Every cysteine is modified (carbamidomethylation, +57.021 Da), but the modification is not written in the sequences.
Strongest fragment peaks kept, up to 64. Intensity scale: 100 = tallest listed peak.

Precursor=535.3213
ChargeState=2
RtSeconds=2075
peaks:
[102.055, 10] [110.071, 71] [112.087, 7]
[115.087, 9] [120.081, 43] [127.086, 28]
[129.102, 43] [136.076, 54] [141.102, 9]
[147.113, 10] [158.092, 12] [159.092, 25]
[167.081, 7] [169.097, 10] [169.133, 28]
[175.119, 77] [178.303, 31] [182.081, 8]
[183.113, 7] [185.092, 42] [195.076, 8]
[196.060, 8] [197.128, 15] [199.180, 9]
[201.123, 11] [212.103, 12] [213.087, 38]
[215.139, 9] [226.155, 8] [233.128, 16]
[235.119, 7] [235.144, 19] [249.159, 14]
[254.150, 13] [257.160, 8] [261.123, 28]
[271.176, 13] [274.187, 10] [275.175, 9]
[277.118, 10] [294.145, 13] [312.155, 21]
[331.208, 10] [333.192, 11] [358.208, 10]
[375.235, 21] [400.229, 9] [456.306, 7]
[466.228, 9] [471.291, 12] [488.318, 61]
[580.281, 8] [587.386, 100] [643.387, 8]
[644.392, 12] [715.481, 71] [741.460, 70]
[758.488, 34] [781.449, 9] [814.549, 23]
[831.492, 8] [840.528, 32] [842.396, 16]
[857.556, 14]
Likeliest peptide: DPVK[Carbamyl]VITVR, probability 0.90
Elemental formula: C47H84N14O14 | Precursor mass error: -1.0 ppm | Intensity explained: 51% | Cleavages seen: 7 of 8 | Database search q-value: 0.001 | Species: Scylla paramamosain | Stretches of unproven order: D1-P2
Explained peaks: 112.087 imm(R-17), 158.092 y1-17, 169.133 int. PV-28, 175.119 y1, 183.113 int. TV-18, 185.092 a2, 195.076 b2-18, 197.128 int. PV, 201.123 int. TV, 213.087 b2, 215.139 int. IT, 233.128 b4-18^2, 257.160 y2-17, 271.176 int. VK[Carbamyl], 274.187 y2, 294.145 b3-18, 312.155 b3, 358.208 y3-17, 375.235 y3, 466.228 b4-17, 471.291 y4-17, 488.318 y4, 587.386 y5, 741.460 y6-17, 758.488 y6, 840.528 y7-17, 857.556 y7

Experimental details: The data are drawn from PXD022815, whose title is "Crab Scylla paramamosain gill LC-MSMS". Sample from Scylla paramamosain. The digest was prepared with trypsin. Run on Orbitrap Fusion Lumos, fragmented with HCD.